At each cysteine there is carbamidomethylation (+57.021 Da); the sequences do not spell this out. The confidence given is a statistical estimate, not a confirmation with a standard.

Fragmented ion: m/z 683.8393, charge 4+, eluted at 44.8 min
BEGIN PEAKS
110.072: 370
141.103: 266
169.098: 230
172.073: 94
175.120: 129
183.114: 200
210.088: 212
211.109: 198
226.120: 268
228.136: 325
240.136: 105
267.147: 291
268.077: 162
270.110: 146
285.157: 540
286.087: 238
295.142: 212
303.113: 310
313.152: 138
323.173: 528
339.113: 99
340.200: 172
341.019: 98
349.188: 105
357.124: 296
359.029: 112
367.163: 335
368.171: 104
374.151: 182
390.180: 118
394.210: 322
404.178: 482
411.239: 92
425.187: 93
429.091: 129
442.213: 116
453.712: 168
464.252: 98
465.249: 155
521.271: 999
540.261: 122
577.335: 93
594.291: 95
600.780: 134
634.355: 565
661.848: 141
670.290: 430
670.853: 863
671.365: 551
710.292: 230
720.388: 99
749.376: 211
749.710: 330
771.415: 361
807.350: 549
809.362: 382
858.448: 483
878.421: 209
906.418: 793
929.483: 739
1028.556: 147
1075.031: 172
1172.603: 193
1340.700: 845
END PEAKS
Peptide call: LNGMAPPGDTAMHVPAGSVASHLGTTSR
Est. probability: 99%
Other possibilities: none found
Modifications: none | Precursor error: +4.0 ppm | Share of listed intensity explained: 60% | Cleavages seen: 15 of 27 | Organism: Homo sapiens
Explained peaks:
m/z 521.271: y5
m/z 670.853: y14(2+)
m/z 1340.700: y14
m/z 929.483: y9
m/z 634.355: y6
m/z 285.157: b3
m/z 323.173: APPG internal
m/z 858.448: y8
m/z 110.072: imm H
m/z 771.415: y7
m/z 367.163: PPGD internal
m/z 749.710: y23(3+) iso1
m/z 228.136: b2
m/z 303.113: NGM internal
m/z 267.147: b3-H2O
m/z 226.120: PAG internal
m/z 141.103: AP-CO internal
m/z 169.098: AP internal
m/z 749.376: y23(3+)
m/z 211.109: b2-NH3
m/z 1172.603: y12
m/z 374.151: NGMA internal
m/z 1075.031: y22(2+)
m/z 465.249: y9(2+)
m/z 1028.556: y10
m/z 270.110: PGD internal
m/z 661.848: y14-H2O(2+)
m/z 313.152: PAGS internal
m/z 175.120: y1
m/z 720.388: y15(2+)
m/z 464.252: y4
m/z 172.073: NG internal

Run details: The sample comes from Homo sapiens. Fragment ions were generated by HCD.